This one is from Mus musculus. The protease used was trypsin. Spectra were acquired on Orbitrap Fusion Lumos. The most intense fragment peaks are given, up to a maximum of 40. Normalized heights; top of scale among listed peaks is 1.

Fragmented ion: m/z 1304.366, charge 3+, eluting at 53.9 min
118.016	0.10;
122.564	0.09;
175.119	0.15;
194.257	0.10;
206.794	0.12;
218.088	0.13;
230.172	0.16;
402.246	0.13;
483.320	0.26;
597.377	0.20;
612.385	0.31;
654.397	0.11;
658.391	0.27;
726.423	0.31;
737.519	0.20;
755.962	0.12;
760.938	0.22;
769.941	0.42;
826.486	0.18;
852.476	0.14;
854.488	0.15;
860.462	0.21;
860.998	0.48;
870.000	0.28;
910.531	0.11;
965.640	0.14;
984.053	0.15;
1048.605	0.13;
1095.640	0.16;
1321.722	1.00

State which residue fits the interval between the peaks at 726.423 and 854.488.
Gap: 128.065 | Match: glutamine (Q) | Residue mass: 128.059

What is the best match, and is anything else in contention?
1. (tmtpro)-K(tmtpro)LDLDNSGSLSVEEFM(ox)SLPELQQNPLVQR (prob. 0.99)

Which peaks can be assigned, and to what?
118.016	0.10 ?;
122.564	0.09 ?;
175.119	0.15 y1;
194.257	0.10 ?;
206.794	0.12 ?;
218.088	0.13 ?;
230.172	0.16 ?;
402.246	0.13 y3;
483.320	0.26 b3^2;
597.377	0.20 b5^2;
612.385	0.31 y5;
654.397	0.11 b6^2;
658.391	0.27 ?;
726.423	0.31 y6;
737.519	0.20 b1;
755.962	0.12 ?;
760.938	0.22 b9-H2O^2;
769.941	0.42 b9^2;
826.486	0.18 b10^2;
852.476	0.14 ?;
854.488	0.15 y7;
860.462	0.21 ?;
860.998	0.48 b11-H2O^2;
870.000	0.28 b11^2;
910.531	0.11 b12-H2O^2;
965.640	0.14 b3;
984.053	0.15 b13^2;
1048.605	0.13 ?;
1095.640	0.16 y9;
1321.722	1.00 y11

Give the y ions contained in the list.
y1, y3, y5, y6, y7, y9 and y11.

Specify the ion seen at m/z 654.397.
The ion b6^2 gives the peak at m/z 654.397; it corresponds to the first 6 residues (KLDLDN), charge 2+.

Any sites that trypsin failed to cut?
The missed-cleavage count is 1, with no cut after K1.

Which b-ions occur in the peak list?
b1, b3, b5, b6, b9, b10, b11 and b13.